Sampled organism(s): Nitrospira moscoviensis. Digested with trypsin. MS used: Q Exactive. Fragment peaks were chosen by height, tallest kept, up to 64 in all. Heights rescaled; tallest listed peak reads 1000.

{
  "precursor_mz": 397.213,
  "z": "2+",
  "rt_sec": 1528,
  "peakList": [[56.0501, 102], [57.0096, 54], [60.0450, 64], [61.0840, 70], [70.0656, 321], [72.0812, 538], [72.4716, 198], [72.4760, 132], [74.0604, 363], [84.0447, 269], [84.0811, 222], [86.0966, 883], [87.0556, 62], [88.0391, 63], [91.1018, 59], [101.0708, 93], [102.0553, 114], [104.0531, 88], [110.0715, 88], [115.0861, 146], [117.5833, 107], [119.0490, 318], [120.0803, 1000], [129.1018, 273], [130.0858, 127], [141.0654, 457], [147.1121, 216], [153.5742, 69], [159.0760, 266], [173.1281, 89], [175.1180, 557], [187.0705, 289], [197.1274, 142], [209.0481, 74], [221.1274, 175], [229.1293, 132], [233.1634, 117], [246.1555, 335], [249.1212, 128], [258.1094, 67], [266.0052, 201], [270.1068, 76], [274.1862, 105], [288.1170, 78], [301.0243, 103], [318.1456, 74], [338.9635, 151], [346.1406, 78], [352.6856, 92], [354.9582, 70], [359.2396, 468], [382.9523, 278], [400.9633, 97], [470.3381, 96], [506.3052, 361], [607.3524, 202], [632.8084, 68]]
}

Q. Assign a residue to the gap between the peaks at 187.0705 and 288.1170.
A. For a gap of 101.0465, the match is threonine (T), with residue mass 101.0477.

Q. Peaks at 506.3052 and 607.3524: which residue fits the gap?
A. The distance between the peaks is 101.0472, which fits the residue mass of threonine (T), 101.0477.

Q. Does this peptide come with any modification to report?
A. No reportable modification.

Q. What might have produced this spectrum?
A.
#1 ADTFLAR (confidence 0.99)

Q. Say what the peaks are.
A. y1 +R = 175.1180, y2 +A = 246.1555, y3 +L = 359.2396, y4 +F = 506.3052, y5 +T = 607.3524, b2 +AD = 187.0705, b3 +T = 288.1170, y2-NH3 = 229.1293, y6-H2O++ = 352.6856, b3-H2O = 270.1068, a2 = 159.0760, internal-TF-CO = 221.1274, internal-TF = 249.1212, immonium T = 74.0604, immonium L/I = 86.0966, immonium D = 88.0391, immonium F = 120.0803